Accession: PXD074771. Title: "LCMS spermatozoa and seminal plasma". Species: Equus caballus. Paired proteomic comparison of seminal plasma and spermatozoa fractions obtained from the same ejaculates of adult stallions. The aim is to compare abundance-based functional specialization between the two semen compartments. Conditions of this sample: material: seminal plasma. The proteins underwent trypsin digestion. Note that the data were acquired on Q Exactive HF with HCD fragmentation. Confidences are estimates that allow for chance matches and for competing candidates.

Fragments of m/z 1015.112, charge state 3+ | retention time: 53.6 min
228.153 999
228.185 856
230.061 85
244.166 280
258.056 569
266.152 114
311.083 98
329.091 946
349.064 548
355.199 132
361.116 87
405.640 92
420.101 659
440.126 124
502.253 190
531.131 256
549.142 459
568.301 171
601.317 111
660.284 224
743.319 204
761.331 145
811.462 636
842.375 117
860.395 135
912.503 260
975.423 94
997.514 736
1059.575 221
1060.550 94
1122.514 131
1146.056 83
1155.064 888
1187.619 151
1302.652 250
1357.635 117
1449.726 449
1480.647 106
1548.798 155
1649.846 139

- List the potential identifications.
  #1 (+27.99)-C(+57.02)C(+57.02)AEADPPAC(+57.02)YATVFDQFTPLVEEPK	fairly confident

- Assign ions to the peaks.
  244.166 = y2, 266.152 = int PPA, 349.064 = b2, 355.199 = y3-H2O, 361.116 = int C(+57.02)AE, 420.101 = b3, 502.253 = y4, 531.131 = b4-H2O, 549.142 = b4, 568.301 = int PLVEE, 601.317 = y5, 660.284 = int PPAC(+57.02)YA, 811.462 = y7, 912.503 = y8, 1059.575 = y9, 1146.056 = y20-H2O++, 1155.064 = y20++, 1187.619 = y10, 1302.652 = y11, 1449.726 = y12, 1548.798 = y13, 1649.846 = y14

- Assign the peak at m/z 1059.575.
  That peak, m/z 1059.575, is y9: the last 9 residues (FTPLVEEPK), charge 1+.